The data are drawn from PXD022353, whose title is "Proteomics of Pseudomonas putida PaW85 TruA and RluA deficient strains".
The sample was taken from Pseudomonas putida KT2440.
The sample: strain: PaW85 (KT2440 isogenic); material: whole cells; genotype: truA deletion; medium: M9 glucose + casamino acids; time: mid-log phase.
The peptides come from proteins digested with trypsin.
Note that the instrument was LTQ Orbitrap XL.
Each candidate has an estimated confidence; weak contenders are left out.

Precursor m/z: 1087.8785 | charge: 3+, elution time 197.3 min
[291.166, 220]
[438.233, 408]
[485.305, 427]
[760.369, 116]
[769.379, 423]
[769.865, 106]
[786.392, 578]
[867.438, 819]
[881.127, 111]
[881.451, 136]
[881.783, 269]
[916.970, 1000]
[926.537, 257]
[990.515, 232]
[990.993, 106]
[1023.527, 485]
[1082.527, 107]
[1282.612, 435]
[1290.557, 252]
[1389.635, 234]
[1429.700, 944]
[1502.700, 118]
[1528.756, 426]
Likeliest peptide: VGEQIC(cam)KDLHDKNPVVFC(cam)VMNGGLIFSGK, 0.90
PTMs: carbamidomethylation on C6 and carbamidomethylation on C18 | Formula: C143H229N39O42S3 | Calculated monoisotopic mass: 3260.6144 Da | Precursor error: -0.2 ppm | Bonds covered: 7 of 28 | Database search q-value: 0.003 | Protein: Hypoxanthine-guanine phosphoribosyltransferase (PP_0747, Q88PV1) | Location: 31-59 | Taxon: Pseudomonas putida | Observed mass: 3260.614 Da | Order not fixed by the main ion series: V1-N13, P14-V15, C18-V19, M20-I25, S27-K29
Matched peaks: 916.970 b16++, 1429.700 y13+, 867.438 b15++, 1023.527 y10+, 1282.612 y12+, 1528.756 y14+, 769.379 b13++, 438.233 y4+, 990.515 b17++, 291.166 y3+, 760.369 b13-H2O++